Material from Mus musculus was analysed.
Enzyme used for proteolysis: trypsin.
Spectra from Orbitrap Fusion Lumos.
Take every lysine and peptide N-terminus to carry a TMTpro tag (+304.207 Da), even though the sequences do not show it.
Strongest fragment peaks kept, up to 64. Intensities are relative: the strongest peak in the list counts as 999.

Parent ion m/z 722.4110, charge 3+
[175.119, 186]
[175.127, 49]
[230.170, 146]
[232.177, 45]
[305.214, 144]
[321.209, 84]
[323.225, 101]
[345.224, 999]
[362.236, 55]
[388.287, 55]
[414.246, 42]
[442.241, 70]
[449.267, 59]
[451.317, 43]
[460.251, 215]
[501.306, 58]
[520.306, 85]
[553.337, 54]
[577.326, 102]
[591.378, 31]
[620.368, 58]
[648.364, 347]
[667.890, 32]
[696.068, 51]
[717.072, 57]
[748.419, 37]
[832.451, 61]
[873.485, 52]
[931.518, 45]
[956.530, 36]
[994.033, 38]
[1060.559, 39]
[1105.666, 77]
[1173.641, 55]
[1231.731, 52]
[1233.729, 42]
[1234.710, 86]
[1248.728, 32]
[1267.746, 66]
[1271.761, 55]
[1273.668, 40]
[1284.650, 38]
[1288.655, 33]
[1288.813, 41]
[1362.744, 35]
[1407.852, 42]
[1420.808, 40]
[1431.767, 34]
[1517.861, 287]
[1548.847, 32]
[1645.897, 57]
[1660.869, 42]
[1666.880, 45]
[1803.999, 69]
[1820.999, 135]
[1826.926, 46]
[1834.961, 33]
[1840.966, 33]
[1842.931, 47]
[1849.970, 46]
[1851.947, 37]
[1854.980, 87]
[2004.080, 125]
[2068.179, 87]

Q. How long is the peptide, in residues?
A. It contains 16 residues.

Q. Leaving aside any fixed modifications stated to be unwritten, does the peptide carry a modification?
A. Yes, this peptide carries deamidation on N13.

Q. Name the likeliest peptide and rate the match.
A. GSAGAPSVENVKN(+0.98)GIR (99%)

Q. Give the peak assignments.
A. y3+ = 345.22 | b5+ = 648.36 | y11+ = 1517.86 | y4+ = 460.25 | y1+ = 175.12 | tag ion = 305.21 | b13+ = 1821.00 | b4+ = 577.33 | y8+ = 1234.71 | b3+ = 520.31 | y7+ = 1105.67 | y4-H2O+ = 442.24 | y15+ = 1804.00 | b7+ = 832.45 | b2+ = 449.27 | a5+ = 620.37 | b1+ = 362.24 | y7++ = 553.34 | b8+ = 931.52 | y10+ = 1420.81 | b11+ = 1273.67 | b9+ = 1060.56

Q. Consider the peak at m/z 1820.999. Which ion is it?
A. m/z 1820.999 is labelled b13+, which refers to the first 13 residues (GSAGAPSVENVKN), charge 1+.